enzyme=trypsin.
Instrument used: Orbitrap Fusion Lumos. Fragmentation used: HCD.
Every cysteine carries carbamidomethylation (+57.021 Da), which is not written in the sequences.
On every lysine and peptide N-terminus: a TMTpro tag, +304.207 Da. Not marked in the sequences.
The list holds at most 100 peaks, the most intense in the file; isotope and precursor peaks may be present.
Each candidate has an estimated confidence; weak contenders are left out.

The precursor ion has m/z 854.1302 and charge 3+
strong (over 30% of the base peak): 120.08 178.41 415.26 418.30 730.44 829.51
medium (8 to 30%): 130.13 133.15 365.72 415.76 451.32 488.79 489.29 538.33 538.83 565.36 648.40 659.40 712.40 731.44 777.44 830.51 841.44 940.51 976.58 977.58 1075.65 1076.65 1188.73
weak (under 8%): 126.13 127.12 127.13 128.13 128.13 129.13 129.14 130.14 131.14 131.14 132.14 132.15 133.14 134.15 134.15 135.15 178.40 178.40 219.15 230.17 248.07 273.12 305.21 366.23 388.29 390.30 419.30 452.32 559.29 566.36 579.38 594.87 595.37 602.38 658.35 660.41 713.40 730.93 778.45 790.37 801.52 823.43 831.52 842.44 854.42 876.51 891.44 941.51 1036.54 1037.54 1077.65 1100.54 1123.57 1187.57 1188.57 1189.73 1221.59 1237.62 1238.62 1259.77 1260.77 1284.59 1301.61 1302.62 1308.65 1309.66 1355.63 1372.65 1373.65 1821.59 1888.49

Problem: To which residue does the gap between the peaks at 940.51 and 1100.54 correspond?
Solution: Peak-to-peak difference 160.03; matches cysteine (C) with carbamidomethylation, residue mass 160.03.

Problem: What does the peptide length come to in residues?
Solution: Peptide length = 18 residues.

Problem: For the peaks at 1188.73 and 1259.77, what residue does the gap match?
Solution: Gap: 71.04 | Match: alanine (A) | Residue mass: 71.04

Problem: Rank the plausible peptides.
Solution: LPSGAVFVIANSCVEM(+15.99)NK
How sure: almost certain, 99%

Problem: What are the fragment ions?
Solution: {"451.32": "y1", "565.36": "y2", "712.40": "y3", "841.44": "y4", "940.51": "y5", "1100.54": "y6", "1187.57": "y7", "1301.61": "y8", "1372.65": "y9", "418.30": "b1", "602.38": "b3", "659.40": "b4", "730.44": "b5", "829.51": "b6", "976.58": "b7", "1075.65": "b8", "1188.73": "b9", "1259.77": "b10", "648.40": "y3-CH4SO", "777.44": "y4-CH4SO", "823.43": "y4-H2O", "876.51": "y5-CH4SO", "1036.54": "y6-CH4SO", "1123.57": "y7-CH4SO", "1237.62": "y8-CH4SO", "1284.59": "y8-NH3", "1308.65": "y9-CH4SO", "1355.63": "y9-NH3", "390.30": "a1", "801.52": "a6", "248.07": "int SC", "273.12": "int ANS", "559.29": "int PSGAVF", "120.08": "Imm-F", "305.21": "cleaved tag", "126.13": "reporter ion", "127.12": "reporter ion", "127.13": "reporter ion", "128.13": "reporter ion", "128.13": "reporter ion", "129.13": "reporter ion", "129.14": "reporter ion", "130.13": "reporter ion", "130.14": "reporter ion", "131.14": "reporter ion", "131.14": "reporter ion", "132.14": "reporter ion", "132.15": "reporter ion", "133.14": "reporter ion", "133.15": "reporter ion", "134.15": "reporter ion", "134.15": "reporter ion", "135.15": "reporter ion", "419.30": "b1 isotope", "452.32": "y1 isotope", "566.36": "y2 isotope", "660.41": "b4 isotope", "713.40": "y3 isotope", "731.44": "b5 isotope", "778.45": "y4-CH4SO isotope", "830.51": "b6 isotope", "831.52": "b6 2nd isotope", "842.44": "y4 isotope", "941.51": "y5 isotope", "977.58": "b7 isotope", "1037.54": "y6-CH4SO isotope", "1076.65": "b8 isotope", "1077.65": "b8 2nd isotope", "1188.57": "y7 isotope", "1189.73": "b9 isotope", "1238.62": "y8-CH4SO isotope", "1260.77": "b10 isotope", "1302.62": "y8 isotope", "1309.66": "y9-CH4SO isotope"}

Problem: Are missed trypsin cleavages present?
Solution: Zero missed sites.

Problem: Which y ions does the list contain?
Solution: y1, y2, y3, y4, y5, y6, y7, y8 and y9.